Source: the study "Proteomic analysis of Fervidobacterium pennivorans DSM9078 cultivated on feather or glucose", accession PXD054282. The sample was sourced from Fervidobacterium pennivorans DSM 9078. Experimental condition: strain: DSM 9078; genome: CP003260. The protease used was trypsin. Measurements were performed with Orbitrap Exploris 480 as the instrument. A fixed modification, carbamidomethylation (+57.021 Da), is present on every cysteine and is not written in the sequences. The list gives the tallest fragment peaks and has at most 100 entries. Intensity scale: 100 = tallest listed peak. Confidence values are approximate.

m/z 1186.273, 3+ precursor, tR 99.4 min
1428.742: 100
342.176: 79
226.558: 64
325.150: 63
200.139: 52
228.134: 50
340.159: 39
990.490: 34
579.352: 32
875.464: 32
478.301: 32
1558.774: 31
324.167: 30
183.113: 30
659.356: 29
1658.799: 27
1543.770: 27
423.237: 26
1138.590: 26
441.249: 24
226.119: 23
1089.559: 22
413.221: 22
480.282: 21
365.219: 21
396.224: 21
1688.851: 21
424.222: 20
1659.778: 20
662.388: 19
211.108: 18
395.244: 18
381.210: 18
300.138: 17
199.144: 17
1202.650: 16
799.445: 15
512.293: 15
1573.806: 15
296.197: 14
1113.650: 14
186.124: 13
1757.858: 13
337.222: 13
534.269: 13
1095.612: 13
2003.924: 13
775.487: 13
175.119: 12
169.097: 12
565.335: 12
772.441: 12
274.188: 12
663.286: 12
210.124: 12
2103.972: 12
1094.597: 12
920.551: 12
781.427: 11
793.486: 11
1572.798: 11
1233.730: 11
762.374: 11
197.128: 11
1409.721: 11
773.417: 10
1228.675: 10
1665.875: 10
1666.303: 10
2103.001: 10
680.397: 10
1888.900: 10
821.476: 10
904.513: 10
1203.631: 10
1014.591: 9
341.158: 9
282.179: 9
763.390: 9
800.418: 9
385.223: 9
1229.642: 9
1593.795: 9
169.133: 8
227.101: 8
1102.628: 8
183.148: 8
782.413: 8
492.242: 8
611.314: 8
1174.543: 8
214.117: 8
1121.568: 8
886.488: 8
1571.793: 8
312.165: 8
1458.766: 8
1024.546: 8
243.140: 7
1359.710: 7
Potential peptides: {"QVNVPAMIVFINKVDMVDDPELVDLVEMEVR": 0.99}
Modifications: none
Chemical formula: C157H258N38O49S3
Calculated mass: 3555.8027 Da
Intensity explained: 51%
Bond coverage: 18 of 30
Protein: Elongation factor Tu (tuf, H9UD99)
Species: Fervidobacterium pennivorans
Stretches of unproven order: Q1-V2, P5-K13, P20-E21, V26-E27, M28-E29
Fragment annotation: 169.10 -> internal-PA | 169.13 -> internal-VP-CO | 175.12 -> y(1) | 186.12 -> internal-VN-CO | 197.13 -> internal-VP | 200.14 -> a(2) | 210.12 -> b(2)-H2O | 211.11 -> b(2)-NH3 | 214.12 -> internal-VN | 227.10 -> internal-PE | 228.13 -> b(2) | 274.19 -> y(2) | 300.14 -> internal-PAM | 324.17 -> b(3)-H2O | 325.15 -> b(3)-NH3 | 342.18 -> b(3) | 385.22 -> y(3)-H2O | 413.22 -> internal-PAMI | 423.24 -> b(4)-H2O | 424.22 -> b(4)-NH3 | 441.25 -> b(4) | 512.29 -> internal-PAMIV | 534.27 -> y(4) | 659.36 -> internal-PAMIVF | 762.37 -> y(6) | 763.39 -> y(13)-H2O++ | 875.46 -> y(7) | 990.49 -> y(8) | 1089.56 -> y(9) | 1202.65 -> y(10) | 1428.74 -> y(12) | 1543.77 -> y(13) | 1558.77 -> y(27)++ | 1658.80 -> y(14) | 1757.86 -> y(15) | 1888.90 -> y(16) | 2003.92 -> y(17) | 2103.00 -> y(18)